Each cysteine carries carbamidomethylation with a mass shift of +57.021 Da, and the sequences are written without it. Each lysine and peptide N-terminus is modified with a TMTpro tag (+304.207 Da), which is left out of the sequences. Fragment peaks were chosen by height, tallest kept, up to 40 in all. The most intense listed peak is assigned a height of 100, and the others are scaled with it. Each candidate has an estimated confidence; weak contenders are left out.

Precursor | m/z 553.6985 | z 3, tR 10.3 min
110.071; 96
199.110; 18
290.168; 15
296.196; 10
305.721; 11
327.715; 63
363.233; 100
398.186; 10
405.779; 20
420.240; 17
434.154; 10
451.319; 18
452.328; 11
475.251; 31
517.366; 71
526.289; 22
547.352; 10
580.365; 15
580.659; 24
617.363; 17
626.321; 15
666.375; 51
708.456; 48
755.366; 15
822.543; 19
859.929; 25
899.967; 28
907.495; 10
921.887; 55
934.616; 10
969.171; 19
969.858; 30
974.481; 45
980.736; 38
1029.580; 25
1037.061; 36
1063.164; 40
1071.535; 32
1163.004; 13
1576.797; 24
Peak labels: 451.319: y1 +K, 708.456: y4 +GSL, 934.616: y6 +II, 517.366: b2 +LV, 327.715: b3^2 +H, 363.233: b4^2 +A, 110.071: Imm-H
Peptide: LVHAIIGSLK
Confidence: 0.99
Close rivals: none
PTMs: only the fixed ones
Elemental formula: C65[13C]14H137N15[15N]4O18
Theoretical neutral mass: 1658.0740 Da
Mass error: -0.2 ppm
Bonds covered: 5 of 9
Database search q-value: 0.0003
From protein: Mediator of RNA polymerase II transcription subunit 23 (MED23, Q9ULK4)
Position in protein: 1026-1035
Neutral mass: 1658.074 Da

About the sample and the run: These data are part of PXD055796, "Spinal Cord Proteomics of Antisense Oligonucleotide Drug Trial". Taxonomy: Homo sapiens. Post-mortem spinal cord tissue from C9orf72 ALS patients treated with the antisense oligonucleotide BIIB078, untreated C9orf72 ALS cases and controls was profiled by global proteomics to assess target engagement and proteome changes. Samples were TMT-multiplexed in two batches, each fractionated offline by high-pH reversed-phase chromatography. Conditions of this sample: run type: fraction series; material: spinal cord tissue; extract: high-pH reversed-phase peptide fraction; fraction: 62. Protease: trypsin. Which instrument and fragmentation? Orbitrap Astral and HCD.